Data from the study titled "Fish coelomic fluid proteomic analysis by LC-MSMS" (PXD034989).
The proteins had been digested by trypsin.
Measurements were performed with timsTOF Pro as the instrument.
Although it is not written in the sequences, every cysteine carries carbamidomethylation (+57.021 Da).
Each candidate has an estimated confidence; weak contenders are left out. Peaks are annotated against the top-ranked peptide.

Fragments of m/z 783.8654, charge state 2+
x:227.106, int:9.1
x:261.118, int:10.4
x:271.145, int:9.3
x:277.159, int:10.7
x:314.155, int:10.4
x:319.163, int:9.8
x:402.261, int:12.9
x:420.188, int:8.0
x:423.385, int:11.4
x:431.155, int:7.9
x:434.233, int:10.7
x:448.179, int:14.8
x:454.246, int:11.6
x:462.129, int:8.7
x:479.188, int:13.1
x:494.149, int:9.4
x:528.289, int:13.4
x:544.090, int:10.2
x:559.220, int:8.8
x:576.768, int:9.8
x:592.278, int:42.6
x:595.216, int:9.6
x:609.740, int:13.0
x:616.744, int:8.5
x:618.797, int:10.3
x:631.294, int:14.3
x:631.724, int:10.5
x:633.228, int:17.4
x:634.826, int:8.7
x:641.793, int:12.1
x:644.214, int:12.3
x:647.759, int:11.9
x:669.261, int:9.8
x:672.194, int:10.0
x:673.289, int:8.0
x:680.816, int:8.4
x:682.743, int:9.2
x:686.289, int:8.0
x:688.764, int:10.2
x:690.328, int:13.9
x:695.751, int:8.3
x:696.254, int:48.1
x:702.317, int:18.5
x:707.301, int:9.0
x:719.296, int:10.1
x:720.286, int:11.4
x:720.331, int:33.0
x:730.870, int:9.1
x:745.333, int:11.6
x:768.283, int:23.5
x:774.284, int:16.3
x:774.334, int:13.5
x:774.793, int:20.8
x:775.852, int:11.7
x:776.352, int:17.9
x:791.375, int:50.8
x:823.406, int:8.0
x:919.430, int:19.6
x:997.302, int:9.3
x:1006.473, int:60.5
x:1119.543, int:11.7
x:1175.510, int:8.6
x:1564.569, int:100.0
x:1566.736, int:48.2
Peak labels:
319.163  y3 +DGK
479.188  y4 +C
592.278  y5 +L
720.331  y6 +Q
791.375  y7 +A
919.430  y8 +Q
1006.473  y9 +S
1119.543  y10 +L
448.179  b4
776.352  b7 +LSQ
702.317  y6-H2O
774.334  y7-NH3
631.294  y11-H2O++
680.816  y12-H2O++
420.188  a4
Candidates, best first: {"TSVCLSQAQLCDGK": "firm"}
Calculated monoisotopic mass: 1565.7178 Da
Precursor mass error: -1.0 ppm
Observed mass: 1565.716 Da